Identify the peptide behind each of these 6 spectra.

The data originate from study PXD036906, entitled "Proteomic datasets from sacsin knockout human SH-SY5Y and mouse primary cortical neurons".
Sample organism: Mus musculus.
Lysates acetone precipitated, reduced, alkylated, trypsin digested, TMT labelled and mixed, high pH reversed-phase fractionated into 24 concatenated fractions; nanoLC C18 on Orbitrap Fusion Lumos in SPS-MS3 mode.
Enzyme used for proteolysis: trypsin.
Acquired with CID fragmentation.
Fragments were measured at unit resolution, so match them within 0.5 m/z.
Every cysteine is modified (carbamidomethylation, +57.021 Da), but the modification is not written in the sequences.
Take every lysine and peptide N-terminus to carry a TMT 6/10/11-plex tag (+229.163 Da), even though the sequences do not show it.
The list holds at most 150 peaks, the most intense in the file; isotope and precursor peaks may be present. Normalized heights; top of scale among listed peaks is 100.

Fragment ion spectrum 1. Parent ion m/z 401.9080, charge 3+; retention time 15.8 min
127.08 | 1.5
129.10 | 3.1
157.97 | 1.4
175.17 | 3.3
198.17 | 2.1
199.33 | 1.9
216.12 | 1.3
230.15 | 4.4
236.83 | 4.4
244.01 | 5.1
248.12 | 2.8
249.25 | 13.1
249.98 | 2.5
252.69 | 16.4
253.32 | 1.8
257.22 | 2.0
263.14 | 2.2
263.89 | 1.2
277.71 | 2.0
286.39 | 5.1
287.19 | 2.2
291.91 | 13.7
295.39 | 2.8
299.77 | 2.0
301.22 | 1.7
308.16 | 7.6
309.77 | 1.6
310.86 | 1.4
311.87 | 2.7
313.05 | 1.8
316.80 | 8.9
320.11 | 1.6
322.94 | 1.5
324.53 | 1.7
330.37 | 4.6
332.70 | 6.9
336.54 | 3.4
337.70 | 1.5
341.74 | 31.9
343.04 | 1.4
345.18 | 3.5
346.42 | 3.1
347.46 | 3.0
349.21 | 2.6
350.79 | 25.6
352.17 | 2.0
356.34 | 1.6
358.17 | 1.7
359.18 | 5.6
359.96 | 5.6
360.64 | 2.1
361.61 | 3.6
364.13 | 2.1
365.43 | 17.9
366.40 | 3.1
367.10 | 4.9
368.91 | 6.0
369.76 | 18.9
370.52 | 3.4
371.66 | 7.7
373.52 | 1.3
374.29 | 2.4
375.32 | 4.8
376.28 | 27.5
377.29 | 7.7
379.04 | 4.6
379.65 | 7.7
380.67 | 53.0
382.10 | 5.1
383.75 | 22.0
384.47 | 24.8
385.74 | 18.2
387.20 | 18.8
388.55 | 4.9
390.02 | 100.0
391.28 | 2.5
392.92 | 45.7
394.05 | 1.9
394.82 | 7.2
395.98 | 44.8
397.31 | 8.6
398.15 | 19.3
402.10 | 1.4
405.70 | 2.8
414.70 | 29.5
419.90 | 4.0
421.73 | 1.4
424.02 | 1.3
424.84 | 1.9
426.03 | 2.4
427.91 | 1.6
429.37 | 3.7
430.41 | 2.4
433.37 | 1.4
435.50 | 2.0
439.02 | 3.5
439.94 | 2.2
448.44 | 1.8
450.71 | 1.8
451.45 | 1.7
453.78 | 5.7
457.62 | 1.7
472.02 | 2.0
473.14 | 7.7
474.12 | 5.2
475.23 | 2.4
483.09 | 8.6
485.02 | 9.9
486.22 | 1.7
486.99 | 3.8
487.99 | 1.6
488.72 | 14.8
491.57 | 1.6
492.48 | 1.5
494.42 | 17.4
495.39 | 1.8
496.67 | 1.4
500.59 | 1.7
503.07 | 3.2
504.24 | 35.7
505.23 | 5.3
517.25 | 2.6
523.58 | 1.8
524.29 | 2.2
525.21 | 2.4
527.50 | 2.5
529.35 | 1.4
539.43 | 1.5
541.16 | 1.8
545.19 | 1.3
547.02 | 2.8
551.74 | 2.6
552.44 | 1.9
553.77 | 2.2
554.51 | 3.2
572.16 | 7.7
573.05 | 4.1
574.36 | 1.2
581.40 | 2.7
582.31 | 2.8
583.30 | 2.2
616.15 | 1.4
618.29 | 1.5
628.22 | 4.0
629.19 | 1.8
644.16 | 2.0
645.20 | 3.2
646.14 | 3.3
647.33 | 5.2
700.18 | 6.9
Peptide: APSSQQK
Certainty: 85%
Close rivals: none close
Source protein: Actin filament-associated protein 1 (Afap1, Q80YS6)
Assignments:
376.28	y1
504.24	y2
252.69	y2++
316.80	y3++
398.15	b2
485.02	b3
572.16	b4
350.79	b5++
414.70	b6++
341.74	b5-H2O++
395.98	precursor-H2O+++
377.29	y1 M+1
505.23	y2 M+1

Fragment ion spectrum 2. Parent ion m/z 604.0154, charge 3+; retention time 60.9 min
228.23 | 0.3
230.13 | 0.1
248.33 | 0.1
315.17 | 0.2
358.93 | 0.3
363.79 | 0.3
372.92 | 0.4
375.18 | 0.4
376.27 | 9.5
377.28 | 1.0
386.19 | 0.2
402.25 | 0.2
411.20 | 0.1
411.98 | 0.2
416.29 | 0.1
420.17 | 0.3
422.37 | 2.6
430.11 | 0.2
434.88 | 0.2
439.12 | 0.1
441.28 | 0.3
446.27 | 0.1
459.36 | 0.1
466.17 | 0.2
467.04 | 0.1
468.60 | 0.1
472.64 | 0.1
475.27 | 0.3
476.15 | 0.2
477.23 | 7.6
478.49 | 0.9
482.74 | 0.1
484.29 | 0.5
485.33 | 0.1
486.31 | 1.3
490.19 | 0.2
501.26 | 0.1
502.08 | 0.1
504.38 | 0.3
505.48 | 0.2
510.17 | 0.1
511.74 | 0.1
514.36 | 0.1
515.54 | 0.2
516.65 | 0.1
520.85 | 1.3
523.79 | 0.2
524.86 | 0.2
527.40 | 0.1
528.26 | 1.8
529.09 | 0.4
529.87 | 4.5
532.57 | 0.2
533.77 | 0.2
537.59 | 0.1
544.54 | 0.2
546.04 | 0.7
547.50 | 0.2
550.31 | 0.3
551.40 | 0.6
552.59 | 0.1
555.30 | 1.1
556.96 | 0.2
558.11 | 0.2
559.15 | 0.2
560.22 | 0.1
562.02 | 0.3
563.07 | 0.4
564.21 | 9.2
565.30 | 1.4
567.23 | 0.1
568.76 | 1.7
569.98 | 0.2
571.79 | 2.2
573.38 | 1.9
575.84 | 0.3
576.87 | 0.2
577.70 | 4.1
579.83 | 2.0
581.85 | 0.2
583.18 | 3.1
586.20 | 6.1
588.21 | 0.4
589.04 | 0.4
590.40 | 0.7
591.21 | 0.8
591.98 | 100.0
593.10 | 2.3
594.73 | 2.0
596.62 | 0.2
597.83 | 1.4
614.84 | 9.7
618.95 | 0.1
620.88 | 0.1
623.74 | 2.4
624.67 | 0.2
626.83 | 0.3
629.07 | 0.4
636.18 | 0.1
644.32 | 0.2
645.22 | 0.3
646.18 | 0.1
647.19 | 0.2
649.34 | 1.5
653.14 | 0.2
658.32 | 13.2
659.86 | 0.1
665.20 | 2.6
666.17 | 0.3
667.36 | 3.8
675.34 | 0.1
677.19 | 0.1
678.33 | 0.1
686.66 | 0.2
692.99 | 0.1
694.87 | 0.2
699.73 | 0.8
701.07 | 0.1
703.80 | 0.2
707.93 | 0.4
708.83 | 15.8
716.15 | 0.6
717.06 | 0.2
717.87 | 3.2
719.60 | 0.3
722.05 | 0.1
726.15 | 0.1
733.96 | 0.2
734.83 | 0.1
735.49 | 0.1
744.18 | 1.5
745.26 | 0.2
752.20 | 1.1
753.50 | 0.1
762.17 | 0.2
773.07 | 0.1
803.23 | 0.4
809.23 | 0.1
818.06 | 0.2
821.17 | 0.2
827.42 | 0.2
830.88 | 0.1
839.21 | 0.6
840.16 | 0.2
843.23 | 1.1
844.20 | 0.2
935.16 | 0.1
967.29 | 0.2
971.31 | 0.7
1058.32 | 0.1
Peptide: NSLTVVQSSTSTK
Certainty: 90%
Close rivals: none close
Source protein: MKIAA0044 protein (Ppp2r5c, Q6ZQK4)
Assignments:
376.27	y1
477.23	y2
564.21	y3
665.20	y4
583.18	y9++
422.37	b6++
529.87	b8++
623.74	b10++
667.36	b11++
717.87	b12++
614.84	b10-H2O++
658.32	b11-H2O++
708.83	b12-H2O++
377.28	y1 M+1
565.30	y3 M+1
666.17	y4 M+1

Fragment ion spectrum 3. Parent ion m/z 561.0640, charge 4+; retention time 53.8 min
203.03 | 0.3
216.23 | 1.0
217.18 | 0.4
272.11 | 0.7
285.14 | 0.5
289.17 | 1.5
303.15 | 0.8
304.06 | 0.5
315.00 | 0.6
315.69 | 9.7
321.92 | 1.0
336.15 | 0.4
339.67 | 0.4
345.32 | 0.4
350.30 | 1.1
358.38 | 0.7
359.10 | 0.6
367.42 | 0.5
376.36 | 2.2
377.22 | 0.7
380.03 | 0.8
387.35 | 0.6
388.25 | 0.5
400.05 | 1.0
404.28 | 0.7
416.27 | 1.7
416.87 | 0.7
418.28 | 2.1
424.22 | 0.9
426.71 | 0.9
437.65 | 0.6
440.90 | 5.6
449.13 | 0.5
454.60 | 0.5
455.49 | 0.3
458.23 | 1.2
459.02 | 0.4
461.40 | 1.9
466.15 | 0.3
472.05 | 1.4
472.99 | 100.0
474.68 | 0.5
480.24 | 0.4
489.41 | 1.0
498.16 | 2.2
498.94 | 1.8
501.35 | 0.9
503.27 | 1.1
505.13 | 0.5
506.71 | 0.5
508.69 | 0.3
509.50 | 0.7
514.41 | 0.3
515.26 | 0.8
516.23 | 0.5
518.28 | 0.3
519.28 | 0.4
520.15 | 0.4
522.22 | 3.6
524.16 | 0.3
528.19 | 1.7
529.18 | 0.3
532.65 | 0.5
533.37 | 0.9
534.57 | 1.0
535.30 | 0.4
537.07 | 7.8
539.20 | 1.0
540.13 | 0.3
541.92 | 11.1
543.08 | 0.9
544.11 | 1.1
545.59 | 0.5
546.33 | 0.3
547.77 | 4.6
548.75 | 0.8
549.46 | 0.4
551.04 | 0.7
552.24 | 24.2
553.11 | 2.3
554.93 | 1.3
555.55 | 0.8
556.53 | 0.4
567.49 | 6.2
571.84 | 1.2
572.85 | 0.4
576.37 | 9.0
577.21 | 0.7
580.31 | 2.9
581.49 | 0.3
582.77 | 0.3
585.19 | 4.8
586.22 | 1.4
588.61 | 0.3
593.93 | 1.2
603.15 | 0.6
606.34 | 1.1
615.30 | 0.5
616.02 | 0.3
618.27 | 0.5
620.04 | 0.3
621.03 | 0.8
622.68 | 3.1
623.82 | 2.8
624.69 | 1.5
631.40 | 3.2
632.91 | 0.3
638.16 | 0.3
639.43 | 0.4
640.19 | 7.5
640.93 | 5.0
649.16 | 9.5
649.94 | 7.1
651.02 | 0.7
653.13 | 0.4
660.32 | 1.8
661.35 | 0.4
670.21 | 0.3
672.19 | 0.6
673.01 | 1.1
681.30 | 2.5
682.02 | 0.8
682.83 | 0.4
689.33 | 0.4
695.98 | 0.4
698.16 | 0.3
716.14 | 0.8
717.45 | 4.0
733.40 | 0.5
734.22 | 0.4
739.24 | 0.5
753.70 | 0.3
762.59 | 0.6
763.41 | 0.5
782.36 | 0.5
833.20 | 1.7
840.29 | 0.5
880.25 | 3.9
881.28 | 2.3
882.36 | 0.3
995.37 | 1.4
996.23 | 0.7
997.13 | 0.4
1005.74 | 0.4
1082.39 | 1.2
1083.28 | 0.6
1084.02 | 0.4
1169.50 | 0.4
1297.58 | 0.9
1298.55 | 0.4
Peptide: DITTGYDSSQPNKK
Certainty: 99%
Close rivals: none close
Source protein: Glucose 1,6-bisphosphate synthase (Pgm2l1, Q8CAA7)
Assignments:
376.36	y1
472.99	y4++
537.07	y5++
580.31	y6++
681.30	y8++
717.45	b5
498.16	b7++
541.92	b8++
585.19	b9++
649.16	b10++
576.37	b9-H2O++
377.22	y1 M+1

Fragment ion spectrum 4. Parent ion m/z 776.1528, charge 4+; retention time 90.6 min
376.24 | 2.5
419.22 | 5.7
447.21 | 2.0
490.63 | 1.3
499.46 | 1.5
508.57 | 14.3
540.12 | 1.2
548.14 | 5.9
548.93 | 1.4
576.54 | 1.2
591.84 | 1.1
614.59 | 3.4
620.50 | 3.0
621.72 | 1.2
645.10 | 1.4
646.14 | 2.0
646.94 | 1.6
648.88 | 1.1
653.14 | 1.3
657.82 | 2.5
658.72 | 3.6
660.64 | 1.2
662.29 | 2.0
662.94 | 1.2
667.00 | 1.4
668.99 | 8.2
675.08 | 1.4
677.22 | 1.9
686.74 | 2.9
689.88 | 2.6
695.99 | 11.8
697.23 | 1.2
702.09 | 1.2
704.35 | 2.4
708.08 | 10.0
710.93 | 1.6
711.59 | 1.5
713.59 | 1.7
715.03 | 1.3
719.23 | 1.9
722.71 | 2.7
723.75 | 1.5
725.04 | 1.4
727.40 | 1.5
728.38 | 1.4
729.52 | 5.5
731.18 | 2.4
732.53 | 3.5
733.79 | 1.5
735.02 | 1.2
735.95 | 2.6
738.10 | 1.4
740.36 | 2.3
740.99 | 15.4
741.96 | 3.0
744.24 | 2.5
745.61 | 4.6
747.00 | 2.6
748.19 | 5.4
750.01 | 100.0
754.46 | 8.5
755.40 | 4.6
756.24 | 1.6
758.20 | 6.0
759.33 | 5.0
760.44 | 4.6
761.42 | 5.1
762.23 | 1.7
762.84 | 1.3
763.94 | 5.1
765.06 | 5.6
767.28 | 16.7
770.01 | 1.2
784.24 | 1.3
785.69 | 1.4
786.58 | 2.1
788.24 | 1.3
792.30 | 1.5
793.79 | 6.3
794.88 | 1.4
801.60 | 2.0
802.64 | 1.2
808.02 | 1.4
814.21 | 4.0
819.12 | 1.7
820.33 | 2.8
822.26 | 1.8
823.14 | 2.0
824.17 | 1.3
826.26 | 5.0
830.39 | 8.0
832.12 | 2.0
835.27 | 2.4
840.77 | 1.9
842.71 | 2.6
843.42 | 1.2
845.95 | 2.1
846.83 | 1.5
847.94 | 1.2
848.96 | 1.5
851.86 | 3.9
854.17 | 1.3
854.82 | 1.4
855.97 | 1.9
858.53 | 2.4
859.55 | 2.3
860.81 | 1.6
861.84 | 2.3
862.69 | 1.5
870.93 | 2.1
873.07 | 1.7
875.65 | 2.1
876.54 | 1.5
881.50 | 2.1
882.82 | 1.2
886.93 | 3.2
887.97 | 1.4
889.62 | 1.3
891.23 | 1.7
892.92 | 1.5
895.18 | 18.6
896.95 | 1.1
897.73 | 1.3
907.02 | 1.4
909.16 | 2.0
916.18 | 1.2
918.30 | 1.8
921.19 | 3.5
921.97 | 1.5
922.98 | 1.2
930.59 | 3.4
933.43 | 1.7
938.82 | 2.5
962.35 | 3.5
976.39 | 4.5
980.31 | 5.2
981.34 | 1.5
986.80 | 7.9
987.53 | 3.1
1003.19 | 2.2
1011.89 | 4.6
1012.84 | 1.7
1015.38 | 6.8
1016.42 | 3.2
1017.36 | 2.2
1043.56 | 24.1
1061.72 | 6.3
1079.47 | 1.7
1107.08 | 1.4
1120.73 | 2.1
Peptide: KVTSLDELLEGESYVCASNEPFR
Certainty: 99%
Close rivals: none close
Source protein: Serine/threonine-protein kinase DCLK2 (Dclk2, Q6PGN3)
Assignments:
419.22	y3
548.14	y4
662.29	y5
820.33	y7
980.31	y8
987.53	b5
981.34	y8 M+1

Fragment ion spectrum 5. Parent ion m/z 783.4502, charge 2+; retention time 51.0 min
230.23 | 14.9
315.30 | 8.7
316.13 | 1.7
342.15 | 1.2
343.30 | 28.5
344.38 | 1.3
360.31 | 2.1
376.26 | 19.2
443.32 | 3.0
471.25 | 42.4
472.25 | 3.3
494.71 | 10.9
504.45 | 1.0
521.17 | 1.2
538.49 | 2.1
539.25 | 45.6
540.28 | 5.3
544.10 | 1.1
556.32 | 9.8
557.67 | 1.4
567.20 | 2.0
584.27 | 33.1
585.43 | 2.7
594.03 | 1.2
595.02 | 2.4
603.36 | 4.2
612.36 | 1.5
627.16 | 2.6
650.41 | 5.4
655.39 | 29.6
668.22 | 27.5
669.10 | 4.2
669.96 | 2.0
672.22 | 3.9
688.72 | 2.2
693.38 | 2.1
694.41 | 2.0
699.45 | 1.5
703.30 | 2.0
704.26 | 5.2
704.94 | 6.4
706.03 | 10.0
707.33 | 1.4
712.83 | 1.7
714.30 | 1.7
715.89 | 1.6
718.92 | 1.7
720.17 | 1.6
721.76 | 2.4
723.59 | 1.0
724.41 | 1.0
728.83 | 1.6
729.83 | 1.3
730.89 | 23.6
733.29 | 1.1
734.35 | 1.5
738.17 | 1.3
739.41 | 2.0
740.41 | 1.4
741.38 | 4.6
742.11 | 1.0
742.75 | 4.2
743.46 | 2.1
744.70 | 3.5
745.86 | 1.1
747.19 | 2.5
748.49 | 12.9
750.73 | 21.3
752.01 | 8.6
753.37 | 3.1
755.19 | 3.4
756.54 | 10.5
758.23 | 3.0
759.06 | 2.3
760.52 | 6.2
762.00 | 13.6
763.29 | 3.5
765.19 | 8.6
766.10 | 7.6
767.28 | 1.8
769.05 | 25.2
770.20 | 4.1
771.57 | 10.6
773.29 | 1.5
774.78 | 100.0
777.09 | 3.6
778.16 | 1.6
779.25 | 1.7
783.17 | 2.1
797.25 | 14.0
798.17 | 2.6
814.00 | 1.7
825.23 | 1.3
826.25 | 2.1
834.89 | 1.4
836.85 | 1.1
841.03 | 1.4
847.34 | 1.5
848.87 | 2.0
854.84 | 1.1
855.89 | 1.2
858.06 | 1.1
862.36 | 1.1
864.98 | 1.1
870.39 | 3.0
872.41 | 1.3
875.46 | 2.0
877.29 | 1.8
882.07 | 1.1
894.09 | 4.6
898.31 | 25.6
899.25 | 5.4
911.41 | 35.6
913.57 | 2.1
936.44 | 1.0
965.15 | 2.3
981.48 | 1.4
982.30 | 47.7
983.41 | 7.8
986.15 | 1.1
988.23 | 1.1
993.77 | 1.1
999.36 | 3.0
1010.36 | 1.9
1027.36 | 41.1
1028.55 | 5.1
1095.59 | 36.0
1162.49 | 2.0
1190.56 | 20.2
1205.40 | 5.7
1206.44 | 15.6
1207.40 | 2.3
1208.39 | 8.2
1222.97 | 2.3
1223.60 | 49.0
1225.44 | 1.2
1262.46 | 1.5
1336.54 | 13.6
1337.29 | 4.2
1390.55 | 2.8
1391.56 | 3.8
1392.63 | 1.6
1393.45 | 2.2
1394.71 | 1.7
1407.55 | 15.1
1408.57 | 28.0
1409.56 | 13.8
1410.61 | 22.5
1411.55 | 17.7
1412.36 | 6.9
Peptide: IQLANEEYK
Certainty: 99%
Close rivals: none close
Assignments:
376.26	y1
539.25	y2
668.22	y3
797.25	y4
911.41	y5
982.30	y6
1095.59	y7
1223.60	y8
343.30	b1
471.25	b2
584.27	b3
655.39	b4
898.31	b6
1027.36	b7
1190.56	b8
650.41	y3-H2O
315.30	a1
443.32	a2
556.32	a3
741.38	a5
774.78	precursor-H2O++
472.25	b2 M+1
540.28	y2 M+1
585.43	b3 M+1
669.10	y3 M+1
798.17	y4 M+1
899.25	b6 M+1
983.41	y6 M+1
1028.55	b7 M+1

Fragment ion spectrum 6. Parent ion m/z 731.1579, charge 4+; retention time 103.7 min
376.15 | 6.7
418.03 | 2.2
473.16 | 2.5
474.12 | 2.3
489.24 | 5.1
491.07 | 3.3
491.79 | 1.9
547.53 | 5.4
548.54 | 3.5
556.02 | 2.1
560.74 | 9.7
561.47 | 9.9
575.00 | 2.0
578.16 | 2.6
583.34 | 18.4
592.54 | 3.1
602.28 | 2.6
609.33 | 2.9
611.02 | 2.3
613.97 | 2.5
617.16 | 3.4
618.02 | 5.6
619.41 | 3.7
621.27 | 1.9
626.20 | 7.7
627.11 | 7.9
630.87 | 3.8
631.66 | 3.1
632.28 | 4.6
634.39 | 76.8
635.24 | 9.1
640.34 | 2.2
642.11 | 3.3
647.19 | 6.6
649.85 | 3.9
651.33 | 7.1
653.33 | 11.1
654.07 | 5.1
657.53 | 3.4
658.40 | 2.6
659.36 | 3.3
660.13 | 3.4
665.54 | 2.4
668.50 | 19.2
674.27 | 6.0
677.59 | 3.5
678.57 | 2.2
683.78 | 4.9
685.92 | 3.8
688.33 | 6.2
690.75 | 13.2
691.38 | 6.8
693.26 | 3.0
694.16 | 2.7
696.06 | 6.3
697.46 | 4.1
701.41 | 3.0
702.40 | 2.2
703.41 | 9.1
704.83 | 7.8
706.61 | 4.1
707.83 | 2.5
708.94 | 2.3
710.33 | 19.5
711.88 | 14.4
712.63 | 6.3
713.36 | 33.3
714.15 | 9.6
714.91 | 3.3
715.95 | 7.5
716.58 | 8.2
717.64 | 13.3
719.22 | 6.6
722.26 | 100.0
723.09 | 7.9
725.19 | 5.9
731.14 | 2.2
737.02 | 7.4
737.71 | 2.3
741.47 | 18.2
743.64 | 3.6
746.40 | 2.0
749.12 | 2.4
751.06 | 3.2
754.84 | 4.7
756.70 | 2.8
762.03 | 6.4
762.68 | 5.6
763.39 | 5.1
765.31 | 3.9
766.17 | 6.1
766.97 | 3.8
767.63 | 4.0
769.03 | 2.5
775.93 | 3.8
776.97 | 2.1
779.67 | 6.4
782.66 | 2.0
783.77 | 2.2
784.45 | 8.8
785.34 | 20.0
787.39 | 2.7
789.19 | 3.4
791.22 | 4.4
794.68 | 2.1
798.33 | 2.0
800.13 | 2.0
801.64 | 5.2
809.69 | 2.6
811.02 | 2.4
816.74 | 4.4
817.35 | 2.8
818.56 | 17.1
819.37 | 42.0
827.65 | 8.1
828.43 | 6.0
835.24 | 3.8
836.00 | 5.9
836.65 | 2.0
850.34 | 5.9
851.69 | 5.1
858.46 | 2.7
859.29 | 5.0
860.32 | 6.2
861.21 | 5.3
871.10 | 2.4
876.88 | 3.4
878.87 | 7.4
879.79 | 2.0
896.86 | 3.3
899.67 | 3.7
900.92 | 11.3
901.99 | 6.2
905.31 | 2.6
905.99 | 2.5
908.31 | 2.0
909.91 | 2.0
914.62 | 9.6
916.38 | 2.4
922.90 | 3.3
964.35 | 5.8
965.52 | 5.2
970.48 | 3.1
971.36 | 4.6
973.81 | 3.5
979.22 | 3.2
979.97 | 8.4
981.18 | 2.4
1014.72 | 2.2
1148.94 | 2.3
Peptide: FDSSAPFLASTSTLFRPIQPIAGLR
Certainty: 99%
Close rivals: none close
Source protein: Cadherin EGF LAG seven-pass G-type receptor 3 (Celsr3, Q91ZI0)
Assignments:
634.39	y11++
741.47	y13++
785.34	y14++
914.62	y17++
583.34	b9++
979.97	b16++
711.88	b12-H2O++
819.37	b14-H2O++
690.75	y12++ or y19-H2O+++